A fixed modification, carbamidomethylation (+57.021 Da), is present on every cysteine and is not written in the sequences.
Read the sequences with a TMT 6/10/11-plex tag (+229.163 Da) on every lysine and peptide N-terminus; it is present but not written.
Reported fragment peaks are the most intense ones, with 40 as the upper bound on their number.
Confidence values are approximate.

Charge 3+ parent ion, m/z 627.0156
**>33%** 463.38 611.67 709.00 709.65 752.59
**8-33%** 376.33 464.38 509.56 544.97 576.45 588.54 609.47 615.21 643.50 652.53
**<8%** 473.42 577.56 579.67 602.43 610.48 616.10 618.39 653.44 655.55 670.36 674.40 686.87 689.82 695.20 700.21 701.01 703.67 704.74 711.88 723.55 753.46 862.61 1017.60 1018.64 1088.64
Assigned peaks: y1 = 376.33; y2 = 463.38; y2 M+1 = 464.38; b7^2+ = 509.56; b8^2+ = 544.97; y3 = 576.45; y3 M+1 = 577.56; b9^2+ = 588.54; b10-H2O^2+ = 643.50; b10^2+ = 652.53; b11^2+ = 709.00; b12^2+ = 752.59; y6 = 862.61; b7 = 1017.60; b7 M+1 = 1018.64; b8 = 1088.64
Putative IDs:
  SWTANDIASQISK	confident
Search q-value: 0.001
Protein match: H-2 class I histocompatibility antigen, D-37 alpha chain (H2-T23, P06339)
Species: Mus musculus
Order not fixed by the main ion series: S1-I7

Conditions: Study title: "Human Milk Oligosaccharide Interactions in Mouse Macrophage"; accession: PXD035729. Species: Mus musculus. The proteins had been digested by trypsin. Spectra were acquired by CID fragmentation. The fragment scans are low resolution (about ±0.5 m/z).